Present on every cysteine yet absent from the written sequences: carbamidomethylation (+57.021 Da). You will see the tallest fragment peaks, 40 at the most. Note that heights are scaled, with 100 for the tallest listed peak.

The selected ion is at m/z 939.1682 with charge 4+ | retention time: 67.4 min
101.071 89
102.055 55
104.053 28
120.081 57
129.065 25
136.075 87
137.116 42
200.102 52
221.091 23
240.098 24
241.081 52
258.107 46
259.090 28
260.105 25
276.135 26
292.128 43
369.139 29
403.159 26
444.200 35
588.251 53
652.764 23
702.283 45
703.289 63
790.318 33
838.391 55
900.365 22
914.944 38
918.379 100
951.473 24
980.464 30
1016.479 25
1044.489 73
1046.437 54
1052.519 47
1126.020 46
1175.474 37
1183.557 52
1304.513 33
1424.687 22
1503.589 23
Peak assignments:
444.20: y3 +CEK[Label:13C(6)15N(2)]
702.28: y5 +EE
838.39: y6 +K[Label:13C(6)15N(2)]
951.47: y7 +L
1052.52: y8 +T
1183.56: y9 +M
1424.69: y11 +QL
914.94: y14^2 +FQE
980.46: y15^2 +M
1044.49: y17^2 +GA
1126.02: y18^2 +Y
703.29: b5
790.32: b6 +S
918.38: b7 +Q
1046.44: b8 +Q
1175.47: b9 +E
588.25: b9^2
1304.51: b10 +E
652.76: b10^2
137.12: y1-18
900.37: b7-18
102.06: a1
129.07: int(GA)
200.10: int(AQ)
221.09: int(YG)
240.10: int(QE-18)
241.08: int(EE-18)
258.11: int(QE)
259.09: int(EE)
260.11: int(GAM)
276.14: int(FQ)
292.13: int(QY)
101.07: imm(Q)
104.05: imm(M)
120.08: imm(F)
136.08: imm(Y)
Possible identities:
- ER[Label:13C(6)15N(4)]YEDSQQEEAQYGAMFQEQLMTLK[Label:13C(6)15N(2)]EECEK[Label:13C(6)15N(2)] (near certain)
Chemical formula: C138[13C]18H239N33[15N]8O59S3; Theoretical neutral mass: 3752.6491 Da; Precursor error: -1.4 ppm; Explained intensity: 94%; From protein: Nuclear mitotic apparatus protein 1 (NUMA1, Q14980); Organism: Homo sapiens; Measured neutral mass: 3752.644 Da; Stretches of unproven order: E1-D5, A11-Q12, G14-A15, F17-E19, Q20-L21, C28-K30

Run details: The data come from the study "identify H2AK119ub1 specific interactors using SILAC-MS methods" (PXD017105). Sample source (organism): Homo sapiens. The sample: strain: HEK293T; material: nuclear extract pull-down; extract: mononucleosome pull-down, in-gel digest; bait: H2AK119ub1 mononucleosome and unmodified H2A mononucleosome mixed. Protein cleavage by trypsin. The spectra come from Q Exactive, and fragmentation was by HCD.